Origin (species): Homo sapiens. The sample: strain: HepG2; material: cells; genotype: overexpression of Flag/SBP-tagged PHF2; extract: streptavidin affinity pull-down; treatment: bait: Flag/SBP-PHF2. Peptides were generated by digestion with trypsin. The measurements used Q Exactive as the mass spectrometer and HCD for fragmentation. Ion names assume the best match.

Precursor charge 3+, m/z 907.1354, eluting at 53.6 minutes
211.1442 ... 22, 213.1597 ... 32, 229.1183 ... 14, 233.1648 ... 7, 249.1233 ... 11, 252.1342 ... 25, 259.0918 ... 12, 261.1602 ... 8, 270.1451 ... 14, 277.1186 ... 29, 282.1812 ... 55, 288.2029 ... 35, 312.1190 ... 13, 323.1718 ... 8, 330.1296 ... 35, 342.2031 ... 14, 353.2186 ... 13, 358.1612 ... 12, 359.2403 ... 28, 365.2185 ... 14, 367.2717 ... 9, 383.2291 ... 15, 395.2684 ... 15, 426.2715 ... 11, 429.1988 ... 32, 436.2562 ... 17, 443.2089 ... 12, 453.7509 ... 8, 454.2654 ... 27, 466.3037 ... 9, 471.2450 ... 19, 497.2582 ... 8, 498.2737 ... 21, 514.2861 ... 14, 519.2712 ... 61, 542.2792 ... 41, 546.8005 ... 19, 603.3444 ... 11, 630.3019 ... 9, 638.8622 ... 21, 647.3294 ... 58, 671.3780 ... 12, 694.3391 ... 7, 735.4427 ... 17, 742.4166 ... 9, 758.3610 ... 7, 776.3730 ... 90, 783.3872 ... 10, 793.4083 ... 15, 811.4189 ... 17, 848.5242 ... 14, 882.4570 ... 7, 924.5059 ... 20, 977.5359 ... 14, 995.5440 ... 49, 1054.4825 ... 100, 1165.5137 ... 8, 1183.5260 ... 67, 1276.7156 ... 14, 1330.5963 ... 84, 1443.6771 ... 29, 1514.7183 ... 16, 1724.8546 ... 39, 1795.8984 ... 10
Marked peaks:
y2 288.20
y3 359.24
y4 519.27
y5 647.33
y6 776.37
y8 1054.48
y9 1183.53
y10 1330.60
y11 1443.68
y12 1514.72
y14 1724.85
y15 1795.90
b2 213.16
b3 342.20
b4 471.25
b5 542.28
b8 811.42
b9 924.51
b10 995.54
b13 1276.72
y5-NH3 630.30
y6-H2O 758.36
y9-H2O 1165.51
b8-H2O 793.41
b10-H2O 977.54
a5 514.29
int. PL 211.14
int. VE 229.12
int. IF-CO 233.16
int. FE-CO 249.12
int. PAT-H2O 252.13
int. EE 259.09
int. IF 261.16
int. PAT 270.15
int. FE 277.12
int. IAP 282.18
int. EEA-H2O 312.12
int. EEA 330.13
int. APLA 353.22
int. VEE 358.16
int. PATI 383.23
int. IAPL 395.27
int. VEEA 429.20
int. PATIA 454.27
int. PLAIFE 671.38
Suggested sequence: IVEEAPATIAPLAIFEFMEQC(+57.02)AIR
Probability: 99%
Elemental formula: C123H195N29O36S2; Mass error: +3.0 ppm; Share of listed intensity explained: 84%; Backbone bonds with an ion: 17 of 23; From protein: Acetyl-CoA carboxylase 2 (ACACB, O00763); Organism: Homo sapiens; Neutral mass: 2718.384 Da; Order taken from the database: I1-V2, P6-T8, P11-L12, F17-M18, I23-R24